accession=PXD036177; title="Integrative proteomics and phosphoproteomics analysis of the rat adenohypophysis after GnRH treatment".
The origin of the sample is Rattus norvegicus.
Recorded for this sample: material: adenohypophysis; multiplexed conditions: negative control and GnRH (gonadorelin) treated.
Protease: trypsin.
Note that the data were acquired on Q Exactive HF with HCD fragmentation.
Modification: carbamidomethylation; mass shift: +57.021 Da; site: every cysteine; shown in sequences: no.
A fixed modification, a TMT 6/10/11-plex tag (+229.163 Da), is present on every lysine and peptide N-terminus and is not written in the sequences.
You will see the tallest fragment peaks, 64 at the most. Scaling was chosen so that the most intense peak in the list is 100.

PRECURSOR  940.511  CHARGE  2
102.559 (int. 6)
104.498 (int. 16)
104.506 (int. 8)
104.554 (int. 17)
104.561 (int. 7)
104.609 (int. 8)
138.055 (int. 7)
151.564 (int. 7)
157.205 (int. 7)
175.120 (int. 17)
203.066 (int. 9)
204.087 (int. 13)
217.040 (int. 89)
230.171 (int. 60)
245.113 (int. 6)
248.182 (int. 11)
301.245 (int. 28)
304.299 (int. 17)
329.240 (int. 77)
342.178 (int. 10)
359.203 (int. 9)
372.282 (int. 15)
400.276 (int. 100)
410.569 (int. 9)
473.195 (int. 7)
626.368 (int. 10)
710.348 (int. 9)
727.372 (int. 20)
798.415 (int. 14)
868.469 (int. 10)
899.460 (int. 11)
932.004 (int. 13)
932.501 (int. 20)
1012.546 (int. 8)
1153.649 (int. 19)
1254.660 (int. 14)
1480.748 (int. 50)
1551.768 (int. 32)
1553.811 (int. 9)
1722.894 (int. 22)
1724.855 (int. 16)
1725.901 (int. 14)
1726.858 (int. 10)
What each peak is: 175.120 y1 | 359.203 y3 | 727.372 y7 | 798.415 y8 | 899.460 y9 | 1012.546 y10 | 1254.660 y12 | 1480.748 y14 | 1551.768 y15 | 329.240 b1 | 400.276 b2 | 626.368 b4 | 868.469 b6 | 1153.649 b9 | 342.178 y3-17 | 710.348 y7-17 | 301.245 a1 | 372.282 a2 | 932.004 p-17^2 | 230.171 cleaved tag | 932.501 p-17^2 13C
Peptide candidates:
1. VAPENQLTAPSPSPSR: 0.99
Modifications: only the fixed ones; Molecular formula: C78[13C]4H135N22[15N]O27; Monoisotopic mass: 1879.0002 Da; Bonds covered: 9 of 15; Precursor neutral mass: 1879.007 Da; Order not shown by the fragments: P3-E4, N5-Q6, P10-S13, P14-S15